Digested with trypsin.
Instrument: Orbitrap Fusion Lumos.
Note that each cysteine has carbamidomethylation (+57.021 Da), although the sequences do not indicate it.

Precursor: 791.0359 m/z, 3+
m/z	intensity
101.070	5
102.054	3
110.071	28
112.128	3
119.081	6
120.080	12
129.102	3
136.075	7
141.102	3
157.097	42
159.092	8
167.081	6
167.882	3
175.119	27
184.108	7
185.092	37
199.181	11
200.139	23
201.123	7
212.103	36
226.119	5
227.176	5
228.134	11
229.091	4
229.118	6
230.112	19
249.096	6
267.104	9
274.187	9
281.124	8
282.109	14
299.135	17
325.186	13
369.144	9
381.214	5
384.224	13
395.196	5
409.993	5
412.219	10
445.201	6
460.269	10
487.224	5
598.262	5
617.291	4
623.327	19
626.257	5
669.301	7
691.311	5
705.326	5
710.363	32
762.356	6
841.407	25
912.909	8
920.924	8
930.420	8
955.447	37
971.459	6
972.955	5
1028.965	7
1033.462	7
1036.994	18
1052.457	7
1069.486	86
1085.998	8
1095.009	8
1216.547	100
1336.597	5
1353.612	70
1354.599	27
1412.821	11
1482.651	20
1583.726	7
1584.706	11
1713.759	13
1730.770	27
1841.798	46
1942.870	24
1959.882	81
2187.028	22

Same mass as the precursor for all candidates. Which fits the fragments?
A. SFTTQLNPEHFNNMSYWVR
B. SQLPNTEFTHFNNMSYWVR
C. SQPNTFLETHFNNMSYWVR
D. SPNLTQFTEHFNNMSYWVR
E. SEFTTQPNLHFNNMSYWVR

(D)

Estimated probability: 99%
Matched peaks: 101.070 [imm Q], 102.054 [imm E], 110.071 [imm H], 120.080 [imm F], 136.075 [imm Y], 157.097 [a2], 159.092 [imm W], 167.081 [b2-H2O], 175.119 [y1], 184.108 [internal-PN-CO], 185.092 [b2], 200.139 [internal-NL-CO], 212.103 [internal-PN], 228.134 [internal-NL], 229.091 [internal-NN], 230.112 [internal-TQ], 274.187 [y2], 281.124 [b3-H2O], 282.109 [b3-NH3], 299.135 [b3], 325.186 [internal-PNL], 384.224 [a4], 395.196 [b4-NH3], 412.219 [b4], 460.269 [y3], 623.327 [y4], 710.363 [y5], 841.407 [y6], 920.924 [y14-H2O(2+)], 955.447 [y7], 1036.994 [y16(2+)], 1052.457 [y8-NH3], 1069.486 [y8], 1216.547 [y9], 1336.597 [y10-NH3], 1353.612 [y10], 1482.651 [y11], 1583.726 [y12], 1713.759 [y13-NH3], 1730.770 [y13], 1841.798 [y14-NH3], 1942.870 [y15-NH3], 1959.882 [y15], 2187.028 [y17]